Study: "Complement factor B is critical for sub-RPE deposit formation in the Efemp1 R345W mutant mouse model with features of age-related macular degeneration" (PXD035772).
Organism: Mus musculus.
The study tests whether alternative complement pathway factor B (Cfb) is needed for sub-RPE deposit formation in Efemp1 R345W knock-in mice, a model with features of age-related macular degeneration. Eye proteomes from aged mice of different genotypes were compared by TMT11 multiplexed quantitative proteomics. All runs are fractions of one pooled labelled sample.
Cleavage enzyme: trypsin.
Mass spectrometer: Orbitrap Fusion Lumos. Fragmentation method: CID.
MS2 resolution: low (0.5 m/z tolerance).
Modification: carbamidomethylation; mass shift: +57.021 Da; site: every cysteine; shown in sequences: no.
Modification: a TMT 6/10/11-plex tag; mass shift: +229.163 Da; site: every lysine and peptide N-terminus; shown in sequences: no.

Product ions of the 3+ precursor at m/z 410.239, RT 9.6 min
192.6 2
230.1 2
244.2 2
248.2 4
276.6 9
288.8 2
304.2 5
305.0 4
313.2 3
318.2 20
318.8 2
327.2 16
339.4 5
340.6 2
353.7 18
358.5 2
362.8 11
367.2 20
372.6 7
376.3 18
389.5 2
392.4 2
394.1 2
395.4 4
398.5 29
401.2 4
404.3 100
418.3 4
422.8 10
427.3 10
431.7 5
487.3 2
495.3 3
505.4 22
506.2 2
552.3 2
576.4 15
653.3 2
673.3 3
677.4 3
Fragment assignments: {"y1": 376.3, "y2": 505.4, "y3": 576.4, "y4": 677.4, "y6^2+": 431.7, "b1": 367.2, "b2": 495.3, "b2^2+": 248.2, "b3": 552.3, "b3^2+": 276.6, "b4": 653.3, "b4^2+": 327.2, "b5^2+": 362.8, "b6^2+": 427.3, "y6-H2O^2+": 422.8, "b4-H2O^2+": 318.2, "b5-H2O^2+": 353.7, "precursor-H2O^3+": 404.3, "y2 M+1": 506.2}
ID: HQGTAEK
Match probability: 99%
Monoisotopic mass: 1227.6977 Da; Share of listed intensity explained: 76%; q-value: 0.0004; Protein match: Follistatin-related protein 1 (Fstl1, Q62356); Protein positions: 291-297; Precursor neutral mass: 1227.695 Da; Residues whose order the peaks leave open: none